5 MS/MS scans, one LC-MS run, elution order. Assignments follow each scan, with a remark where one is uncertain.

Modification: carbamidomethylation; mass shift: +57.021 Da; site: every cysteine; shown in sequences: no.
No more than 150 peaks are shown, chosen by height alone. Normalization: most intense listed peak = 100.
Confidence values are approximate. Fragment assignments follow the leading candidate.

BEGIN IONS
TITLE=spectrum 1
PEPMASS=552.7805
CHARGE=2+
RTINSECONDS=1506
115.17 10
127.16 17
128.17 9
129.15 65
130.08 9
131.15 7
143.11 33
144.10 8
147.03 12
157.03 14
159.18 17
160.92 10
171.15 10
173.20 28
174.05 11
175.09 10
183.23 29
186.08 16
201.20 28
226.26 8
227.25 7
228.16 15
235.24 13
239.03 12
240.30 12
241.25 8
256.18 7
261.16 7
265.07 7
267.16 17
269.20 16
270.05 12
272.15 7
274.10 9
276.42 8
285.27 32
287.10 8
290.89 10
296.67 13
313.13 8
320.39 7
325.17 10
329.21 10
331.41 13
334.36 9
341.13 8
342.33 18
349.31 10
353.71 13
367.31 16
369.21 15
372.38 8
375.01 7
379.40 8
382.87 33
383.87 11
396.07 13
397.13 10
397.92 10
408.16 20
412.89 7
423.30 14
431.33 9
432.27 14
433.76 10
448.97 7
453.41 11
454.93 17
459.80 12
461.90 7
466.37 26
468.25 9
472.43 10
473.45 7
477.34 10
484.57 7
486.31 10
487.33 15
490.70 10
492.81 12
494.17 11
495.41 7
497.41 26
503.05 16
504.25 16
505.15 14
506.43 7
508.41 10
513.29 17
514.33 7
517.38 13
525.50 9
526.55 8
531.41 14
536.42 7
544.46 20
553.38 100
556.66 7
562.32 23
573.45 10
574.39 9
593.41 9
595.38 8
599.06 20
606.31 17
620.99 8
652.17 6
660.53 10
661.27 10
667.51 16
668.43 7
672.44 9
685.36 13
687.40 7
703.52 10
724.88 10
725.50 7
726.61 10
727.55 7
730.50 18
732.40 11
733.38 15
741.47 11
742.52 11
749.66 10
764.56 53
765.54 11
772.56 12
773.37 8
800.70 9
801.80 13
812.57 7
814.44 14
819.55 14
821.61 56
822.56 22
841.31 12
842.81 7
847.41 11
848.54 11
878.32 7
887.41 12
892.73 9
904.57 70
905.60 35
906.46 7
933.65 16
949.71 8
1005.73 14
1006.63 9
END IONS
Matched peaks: none
Putative peptide: unidentified
Neutral mass: 1103.546 Da

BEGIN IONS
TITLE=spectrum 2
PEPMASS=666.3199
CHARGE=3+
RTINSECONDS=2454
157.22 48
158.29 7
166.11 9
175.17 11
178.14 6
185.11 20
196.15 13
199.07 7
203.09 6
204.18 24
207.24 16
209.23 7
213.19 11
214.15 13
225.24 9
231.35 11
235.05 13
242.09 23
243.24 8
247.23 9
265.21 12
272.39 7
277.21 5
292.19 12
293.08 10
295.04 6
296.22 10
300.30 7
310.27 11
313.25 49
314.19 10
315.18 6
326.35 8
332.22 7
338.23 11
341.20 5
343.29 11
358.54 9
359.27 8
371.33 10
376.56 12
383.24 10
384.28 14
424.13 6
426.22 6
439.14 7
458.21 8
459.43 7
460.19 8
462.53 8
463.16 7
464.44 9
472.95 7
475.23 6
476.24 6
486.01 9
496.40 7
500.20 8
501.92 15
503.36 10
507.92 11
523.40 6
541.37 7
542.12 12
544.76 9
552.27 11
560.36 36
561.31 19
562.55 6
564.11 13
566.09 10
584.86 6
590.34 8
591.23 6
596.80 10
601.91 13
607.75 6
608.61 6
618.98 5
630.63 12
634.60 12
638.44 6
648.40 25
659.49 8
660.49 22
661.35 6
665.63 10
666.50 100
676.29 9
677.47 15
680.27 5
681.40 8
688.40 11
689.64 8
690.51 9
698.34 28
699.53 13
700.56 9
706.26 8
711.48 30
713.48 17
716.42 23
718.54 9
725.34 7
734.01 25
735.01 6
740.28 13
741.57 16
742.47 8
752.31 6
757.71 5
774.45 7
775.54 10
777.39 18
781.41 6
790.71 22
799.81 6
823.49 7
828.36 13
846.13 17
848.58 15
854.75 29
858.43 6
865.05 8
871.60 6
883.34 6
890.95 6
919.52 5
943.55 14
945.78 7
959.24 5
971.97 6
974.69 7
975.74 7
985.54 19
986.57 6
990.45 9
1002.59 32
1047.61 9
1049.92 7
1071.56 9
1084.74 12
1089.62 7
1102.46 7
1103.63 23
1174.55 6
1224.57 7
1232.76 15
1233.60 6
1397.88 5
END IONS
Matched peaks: none
Putative peptide: unidentified
Neutral mass: 1995.938 Da

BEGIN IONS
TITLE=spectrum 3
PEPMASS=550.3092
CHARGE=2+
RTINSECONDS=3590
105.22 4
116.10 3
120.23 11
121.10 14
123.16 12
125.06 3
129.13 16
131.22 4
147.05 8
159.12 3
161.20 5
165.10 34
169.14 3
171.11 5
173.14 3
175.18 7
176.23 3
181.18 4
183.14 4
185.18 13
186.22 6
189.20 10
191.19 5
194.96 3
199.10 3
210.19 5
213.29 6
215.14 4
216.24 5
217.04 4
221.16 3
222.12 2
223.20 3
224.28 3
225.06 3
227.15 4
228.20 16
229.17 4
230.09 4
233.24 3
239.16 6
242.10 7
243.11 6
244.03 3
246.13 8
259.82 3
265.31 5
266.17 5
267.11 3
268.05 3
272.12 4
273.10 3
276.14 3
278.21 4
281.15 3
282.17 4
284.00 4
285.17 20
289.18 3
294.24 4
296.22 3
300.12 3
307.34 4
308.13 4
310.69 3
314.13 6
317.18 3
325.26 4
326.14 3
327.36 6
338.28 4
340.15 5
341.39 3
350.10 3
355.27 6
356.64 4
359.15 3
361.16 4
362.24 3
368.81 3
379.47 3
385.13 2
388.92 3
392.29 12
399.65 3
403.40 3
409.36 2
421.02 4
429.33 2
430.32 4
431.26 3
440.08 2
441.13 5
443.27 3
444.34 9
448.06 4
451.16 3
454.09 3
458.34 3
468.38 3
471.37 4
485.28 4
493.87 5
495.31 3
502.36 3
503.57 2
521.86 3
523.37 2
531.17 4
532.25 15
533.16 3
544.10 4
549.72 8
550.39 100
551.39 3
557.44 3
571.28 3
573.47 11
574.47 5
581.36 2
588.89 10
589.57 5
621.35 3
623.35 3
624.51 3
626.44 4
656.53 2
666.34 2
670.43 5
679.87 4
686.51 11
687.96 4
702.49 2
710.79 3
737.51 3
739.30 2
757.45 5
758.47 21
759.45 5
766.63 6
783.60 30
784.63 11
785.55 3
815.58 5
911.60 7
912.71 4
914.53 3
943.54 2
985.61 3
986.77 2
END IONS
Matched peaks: 175.18 = y1, 444.34 = y4, 573.47 = y5, 686.51 = y6, 783.60 = y7, 392.29 = y7++, 911.60 = y9, 189.20 = b2, 246.13 = b3, 317.18 = b4, 656.53 = b7, 171.11 = b2-H2O, 228.20 = b3-H2O, 161.20 = a2, 289.18 = a4, 574.47 = y5 13C, 784.63 = y7 13C, 912.71 = y9 13C
Putative peptide: TSGAPLEGLVR - 95%
Formula: C47H82N14O16; Monoisotopic mass: 1098.6033 Da; Matched intensity: 18%; Neutral mass: 1098.604 Da

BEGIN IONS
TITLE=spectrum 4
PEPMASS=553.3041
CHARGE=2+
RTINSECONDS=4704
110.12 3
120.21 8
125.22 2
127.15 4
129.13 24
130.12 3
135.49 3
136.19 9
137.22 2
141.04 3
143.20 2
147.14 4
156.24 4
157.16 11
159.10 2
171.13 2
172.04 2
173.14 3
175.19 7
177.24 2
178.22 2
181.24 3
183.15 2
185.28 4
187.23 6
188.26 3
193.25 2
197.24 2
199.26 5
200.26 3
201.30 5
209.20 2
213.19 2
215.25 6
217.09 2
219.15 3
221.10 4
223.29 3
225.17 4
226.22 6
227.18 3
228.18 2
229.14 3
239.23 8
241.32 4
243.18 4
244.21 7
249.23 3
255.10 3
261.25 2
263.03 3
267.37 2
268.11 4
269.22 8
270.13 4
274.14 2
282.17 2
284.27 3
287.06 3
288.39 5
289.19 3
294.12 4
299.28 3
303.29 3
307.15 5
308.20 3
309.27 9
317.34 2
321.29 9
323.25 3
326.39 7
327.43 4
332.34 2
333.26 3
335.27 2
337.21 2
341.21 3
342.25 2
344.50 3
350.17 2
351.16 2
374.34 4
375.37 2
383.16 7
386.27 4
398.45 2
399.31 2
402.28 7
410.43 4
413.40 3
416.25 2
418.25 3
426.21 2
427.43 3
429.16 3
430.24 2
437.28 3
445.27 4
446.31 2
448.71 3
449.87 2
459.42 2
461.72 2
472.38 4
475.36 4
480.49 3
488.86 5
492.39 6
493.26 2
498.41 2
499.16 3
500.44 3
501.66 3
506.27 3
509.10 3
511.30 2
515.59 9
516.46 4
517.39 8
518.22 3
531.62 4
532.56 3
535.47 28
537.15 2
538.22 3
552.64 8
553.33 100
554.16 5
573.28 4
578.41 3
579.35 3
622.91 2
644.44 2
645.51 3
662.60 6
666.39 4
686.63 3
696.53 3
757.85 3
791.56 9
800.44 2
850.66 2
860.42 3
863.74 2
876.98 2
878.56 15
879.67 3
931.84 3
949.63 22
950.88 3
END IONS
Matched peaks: 175.19 = y1, 288.39 = y2, 402.28 = y4, 515.59 = y5, 791.56 = y7, 878.56 = y8, 949.63 = y9, 157.16 = b2, 228.18 = b3, 498.41 = y5-NH3, 644.44 = y6-H2O, 426.21 = b5-H2O, 800.44 = b9-H2O, 129.13 = a2, 120.21 = imm(F), 516.46 = y5 13C, 879.67 = y8 13C
Putative peptide: GVASEFIGGLR - 95%
Formula: C49H80N14O15; Monoisotopic mass: 1104.5928 Da; Matched intensity: 19%; Protein match: Acetylglutamate kinase (argB, Q9RRP6); Neutral mass: 1104.594 Da

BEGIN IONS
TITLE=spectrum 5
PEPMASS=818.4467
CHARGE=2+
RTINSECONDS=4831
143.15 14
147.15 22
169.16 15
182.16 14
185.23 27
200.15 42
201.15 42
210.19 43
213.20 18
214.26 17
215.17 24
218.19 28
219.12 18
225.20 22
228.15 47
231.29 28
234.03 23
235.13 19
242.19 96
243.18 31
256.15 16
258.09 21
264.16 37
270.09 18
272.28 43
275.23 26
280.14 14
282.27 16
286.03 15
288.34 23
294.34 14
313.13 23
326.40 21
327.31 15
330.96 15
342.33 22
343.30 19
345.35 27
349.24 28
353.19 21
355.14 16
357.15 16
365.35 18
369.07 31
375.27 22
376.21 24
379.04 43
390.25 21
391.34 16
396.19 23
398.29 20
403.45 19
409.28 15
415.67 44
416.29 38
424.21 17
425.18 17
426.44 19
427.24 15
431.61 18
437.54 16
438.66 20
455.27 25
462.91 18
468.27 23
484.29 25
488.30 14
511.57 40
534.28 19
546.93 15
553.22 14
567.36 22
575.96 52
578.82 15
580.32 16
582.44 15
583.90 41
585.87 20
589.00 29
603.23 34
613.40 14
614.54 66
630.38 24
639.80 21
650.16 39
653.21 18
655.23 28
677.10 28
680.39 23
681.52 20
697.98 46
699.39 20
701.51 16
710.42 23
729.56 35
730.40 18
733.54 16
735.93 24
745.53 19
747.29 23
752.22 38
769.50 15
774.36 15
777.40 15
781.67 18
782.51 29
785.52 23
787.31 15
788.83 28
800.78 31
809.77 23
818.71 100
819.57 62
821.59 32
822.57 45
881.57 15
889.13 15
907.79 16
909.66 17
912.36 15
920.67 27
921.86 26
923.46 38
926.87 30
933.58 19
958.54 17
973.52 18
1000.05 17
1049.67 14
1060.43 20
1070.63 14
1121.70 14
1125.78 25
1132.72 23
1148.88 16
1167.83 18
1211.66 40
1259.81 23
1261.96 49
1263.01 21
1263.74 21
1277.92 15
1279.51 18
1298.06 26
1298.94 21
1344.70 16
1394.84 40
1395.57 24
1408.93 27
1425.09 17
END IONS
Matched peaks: 147.15 = y1, 218.19 = y2, 821.59 = y8, 920.67 = y9, 603.23 = y12++, 1261.96 = y13, 1408.93 = y14, 228.15 = b2, 375.27 = b3, 210.19 = b2-H2O, 357.15 = b3-H2O, 699.39 = b7-NH3, 200.15 = a2, 1263.01 = y13 13C
Putative peptide: QVFGGQVVGQALYAAK - 55%
Neutral mass: 1634.879 Da

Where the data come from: The enzyme used for digestion was trypsin. Fragmentation | HCD. Expect fragment mass errors of up to 0.5 m/z.